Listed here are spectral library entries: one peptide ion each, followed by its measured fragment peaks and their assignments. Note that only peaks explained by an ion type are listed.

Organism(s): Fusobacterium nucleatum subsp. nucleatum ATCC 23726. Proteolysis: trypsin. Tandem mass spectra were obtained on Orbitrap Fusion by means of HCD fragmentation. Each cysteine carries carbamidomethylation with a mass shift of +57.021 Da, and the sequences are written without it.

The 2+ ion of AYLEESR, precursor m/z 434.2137
102.055 3 imm E
112.087 3 imm R-NH3
136.076 100 imm Y
158.093 10 y1-NH3
175.119 20 y1
207.113 72 a2
215.140 8 internal LE-CO
217.082 2 internal ES
235.108 13 b2
243.135 9 internal LE
245.125 9 y2-NH3
262.152 35 y2
373.184 3 y3-H2O
374.168 3 y3-NH3
391.195 17 y3
502.227 6 y4-H2O
520.237 37 y4
615.311 3 y5-H2O
616.297 3 y5-NH3
633.321 59 y5
796.385 5 y6
Confidence: confident

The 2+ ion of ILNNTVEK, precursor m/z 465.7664
129.102 85 y1-H2O
130.086 44 y1-NH3
147.113 71 y1
199.181 100 a2
227.176 18 b2
258.145 33 y2-H2O
276.156 32 y2
312.131 52 internal NNT-H2O
330.141 28 internal NNT
375.225 25 y3
476.271 21 y4
687.332 21 y6-NH3
704.358 73 y6
817.442 45 y7
Confidence: confident